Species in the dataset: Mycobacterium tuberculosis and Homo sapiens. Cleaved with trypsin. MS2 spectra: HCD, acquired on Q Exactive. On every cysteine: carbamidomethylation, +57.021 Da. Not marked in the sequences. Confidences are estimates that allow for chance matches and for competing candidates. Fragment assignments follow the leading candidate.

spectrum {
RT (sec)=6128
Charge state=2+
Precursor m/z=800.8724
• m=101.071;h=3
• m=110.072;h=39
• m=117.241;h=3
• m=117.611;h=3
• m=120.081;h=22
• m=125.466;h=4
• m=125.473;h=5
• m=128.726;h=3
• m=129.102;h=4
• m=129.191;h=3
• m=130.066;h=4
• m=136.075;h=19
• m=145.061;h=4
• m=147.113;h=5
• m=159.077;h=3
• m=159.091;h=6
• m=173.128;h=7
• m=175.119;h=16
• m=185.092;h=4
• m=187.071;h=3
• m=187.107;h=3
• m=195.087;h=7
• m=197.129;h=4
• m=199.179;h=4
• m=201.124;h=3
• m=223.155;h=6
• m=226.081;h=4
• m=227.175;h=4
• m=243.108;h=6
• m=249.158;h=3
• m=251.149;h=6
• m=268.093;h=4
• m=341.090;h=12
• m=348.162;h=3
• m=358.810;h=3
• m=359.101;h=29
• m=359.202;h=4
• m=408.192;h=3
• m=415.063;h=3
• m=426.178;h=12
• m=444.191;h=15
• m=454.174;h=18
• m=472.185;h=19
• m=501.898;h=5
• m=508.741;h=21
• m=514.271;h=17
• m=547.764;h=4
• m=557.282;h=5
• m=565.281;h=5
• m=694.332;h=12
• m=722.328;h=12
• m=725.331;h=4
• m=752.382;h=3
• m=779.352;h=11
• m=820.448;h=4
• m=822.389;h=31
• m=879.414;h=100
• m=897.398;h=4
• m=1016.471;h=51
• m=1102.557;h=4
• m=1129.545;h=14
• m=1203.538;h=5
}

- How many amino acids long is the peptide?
  Number of residues: 14.

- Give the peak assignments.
  y1 +R (175.12); y6 (725.33); y7 +P (822.39); y8 +G (879.41); y9 +H (1016.47); y9²⁺ (508.74); y10 +L (1129.55); y10²⁺ (565.28); b3 +[Gln->pyro-Glu]-QCS (359.10); b4 +I (472.19); b6 +LH (722.33); b7 +G (779.35); b3-H2O (341.09); b4-H2O (454.17); a4 (444.19); a6 (694.33); SI-CO internal (173.13); HG internal (195.09); IL-CO internal (199.18); SI internal (201.12); LH-CO internal (223.16); IL internal (227.18); LH internal (251.15); imm(Q) (101.07); imm(H) (110.07); imm(F) (120.08)

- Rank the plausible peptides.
  [Gln->pyro-Glu]-QCSILHGPTFAACR (prob. 0.99)